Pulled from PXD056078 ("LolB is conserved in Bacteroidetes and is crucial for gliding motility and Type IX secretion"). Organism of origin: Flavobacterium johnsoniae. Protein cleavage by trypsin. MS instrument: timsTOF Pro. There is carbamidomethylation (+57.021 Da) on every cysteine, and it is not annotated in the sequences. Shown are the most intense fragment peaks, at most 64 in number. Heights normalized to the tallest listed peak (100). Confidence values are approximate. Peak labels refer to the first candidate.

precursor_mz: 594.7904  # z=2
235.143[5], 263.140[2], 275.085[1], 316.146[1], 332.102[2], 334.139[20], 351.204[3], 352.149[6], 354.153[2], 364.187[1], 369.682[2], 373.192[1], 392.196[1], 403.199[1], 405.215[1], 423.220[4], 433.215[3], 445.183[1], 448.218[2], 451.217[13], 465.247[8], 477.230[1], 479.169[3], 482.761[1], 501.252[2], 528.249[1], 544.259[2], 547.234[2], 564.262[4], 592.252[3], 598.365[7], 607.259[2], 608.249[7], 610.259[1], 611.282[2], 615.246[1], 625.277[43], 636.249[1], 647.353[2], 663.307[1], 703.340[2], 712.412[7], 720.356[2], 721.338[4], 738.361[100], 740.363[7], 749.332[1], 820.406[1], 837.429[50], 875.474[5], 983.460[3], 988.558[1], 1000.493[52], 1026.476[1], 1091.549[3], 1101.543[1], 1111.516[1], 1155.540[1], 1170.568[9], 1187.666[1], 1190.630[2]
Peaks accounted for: y6 at 738.361; y8 at 1000.493; y7 at 837.429; y5 at 625.277; b3-H2O at 334.139; b4 at 451.217; y4 at 465.247; y5-NH3 at 608.249; b3 at 352.149; int. YV-CO at 235.143; y6-NH3 at 721.338; y8-NH3 at 983.460; y3 at 351.204; b4-H2O at 433.215; int. CNGF at 479.169; int. YV at 263.140; y4-NH3 at 448.218; int. CNG at 332.102; y6^2 at 369.682; int. TYV at 364.187; int. VIC at 373.192; y7-NH3 at 820.406; y9 at 1101.543
Possible identities: {"STYVICNGFK": "very strong"}
Mods: only the fixed ones | Molecular formula: C53H81N13O16S | Precursor mass error: +1.5 ppm | Bond coverage: 7 of 9 | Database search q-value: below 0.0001 | Precursor neutral mass: 1187.566 Da | Order not fixed by the main ion series: G8-K10